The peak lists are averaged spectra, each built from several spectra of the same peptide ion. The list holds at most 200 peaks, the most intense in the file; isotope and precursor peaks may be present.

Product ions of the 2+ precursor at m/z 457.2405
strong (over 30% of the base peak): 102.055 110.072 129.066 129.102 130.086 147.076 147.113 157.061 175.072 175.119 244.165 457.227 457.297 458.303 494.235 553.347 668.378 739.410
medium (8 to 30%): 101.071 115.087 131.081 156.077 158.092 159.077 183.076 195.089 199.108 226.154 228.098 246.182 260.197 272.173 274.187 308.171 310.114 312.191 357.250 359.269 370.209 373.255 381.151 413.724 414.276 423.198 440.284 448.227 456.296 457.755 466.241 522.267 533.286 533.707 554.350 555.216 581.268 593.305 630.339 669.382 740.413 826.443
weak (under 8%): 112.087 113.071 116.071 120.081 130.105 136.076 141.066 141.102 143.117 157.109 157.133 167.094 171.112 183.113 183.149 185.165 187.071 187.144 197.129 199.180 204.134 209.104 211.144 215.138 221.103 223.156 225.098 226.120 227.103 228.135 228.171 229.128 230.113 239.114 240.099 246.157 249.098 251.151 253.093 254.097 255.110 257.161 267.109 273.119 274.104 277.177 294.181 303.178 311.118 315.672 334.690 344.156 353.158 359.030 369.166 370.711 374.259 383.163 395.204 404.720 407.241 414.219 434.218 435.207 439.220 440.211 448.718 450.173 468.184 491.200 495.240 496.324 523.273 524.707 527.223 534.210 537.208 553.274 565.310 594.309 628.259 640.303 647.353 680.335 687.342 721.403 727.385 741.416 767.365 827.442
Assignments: y1 (147.113); y2 (246.182); y3 (359.269); y4 (496.324); y5 (553.347); y5 2+ (277.177); y6 (668.378); y6 2+ (334.690); y7 (739.410); y7 2+ (370.209); y8 (826.443); y8 2+ (413.724); b2 (175.072); b6 (555.216); b8 (767.365); y1-H2O (129.102); y1-NH3 (130.086); y2-H2O (228.171); y7-H2O (721.403); y8-H2O 2+ (404.720); b2-H2O (157.061); b3-H2O (228.098); b6-H2O (537.208); a2 (147.076); a6 (527.223); SA-CO internal (131.081); SA-H2O internal (141.066); SA internal (159.077); GH-CO internal (167.094); AD internal (187.071); GH internal (195.089); HI-CO internal (223.156); HI internal (251.151); SAD internal (274.104); GHI internal (308.171); DGH internal (310.114); ADGH internal (381.151); GHIV internal (407.241); DGHI internal (423.198); imm. H (110.072); y1-H2O M+1 (130.105); DGH internal M+1 (311.118); y7 2+ M+1 (370.711); y8 2+ M+1 (414.219); y5 M+1 (554.350); y6 M+1 (669.382); y7 M+1 (740.413); y7 M+2 (741.416); y8 M+1 (827.442)
Candidate peptides:
- SSADGHIVK [high]
Formula: C38H64N12O14; Calculated monoisotopic mass: 912.4665 Da; Explained intensity: 50%; Source protein: Uncharacterized protein YrdD (yrdD, P45771); Position in protein: 49-57; Protein's organism: Escherichia coli

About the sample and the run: organism=Escherichia coli. Fragmentation method: HCD.